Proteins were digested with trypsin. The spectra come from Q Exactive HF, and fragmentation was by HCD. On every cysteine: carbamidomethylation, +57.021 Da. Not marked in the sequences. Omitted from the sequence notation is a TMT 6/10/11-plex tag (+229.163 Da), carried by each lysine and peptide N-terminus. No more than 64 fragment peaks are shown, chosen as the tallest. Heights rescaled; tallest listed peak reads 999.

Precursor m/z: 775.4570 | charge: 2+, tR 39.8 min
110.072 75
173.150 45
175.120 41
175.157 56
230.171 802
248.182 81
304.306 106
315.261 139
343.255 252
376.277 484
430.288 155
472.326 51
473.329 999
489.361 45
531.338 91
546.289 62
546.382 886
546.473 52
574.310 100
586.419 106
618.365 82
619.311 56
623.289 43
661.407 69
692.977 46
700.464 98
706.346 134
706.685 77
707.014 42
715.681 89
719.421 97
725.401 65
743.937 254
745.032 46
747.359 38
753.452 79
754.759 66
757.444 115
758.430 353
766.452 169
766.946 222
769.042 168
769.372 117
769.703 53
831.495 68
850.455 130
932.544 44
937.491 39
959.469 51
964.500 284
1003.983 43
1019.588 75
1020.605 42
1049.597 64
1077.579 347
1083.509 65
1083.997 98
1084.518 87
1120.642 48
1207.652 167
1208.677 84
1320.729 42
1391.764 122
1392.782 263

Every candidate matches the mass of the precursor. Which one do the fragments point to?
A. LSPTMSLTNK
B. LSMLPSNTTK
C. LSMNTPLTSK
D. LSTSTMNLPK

D
b and y ions matched: 5 for A, 5 for B, 5 for C and 17 for D.

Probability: 0.99
What each peak is: 376.277: y1 +K | 473.329: y2 +P | 586.419: y3 +L | 700.464: y4 +N | 831.495: y5 +M | 932.544: y6 +T | 1019.588: y7 +S | 1120.642: y8 +T | 1207.652: y9 +S | 343.255: b1 +L | 430.288: b2 +S | 531.338: b3 +T | 618.365: b4 +S | 719.421: b5 +T | 850.455: b6 +M | 964.500: b7 +N | 1077.579: b8 +L | 315.261: a1 | 766.452: p-H2O++ | 766.946: p-NH3++ | 230.171: whole tag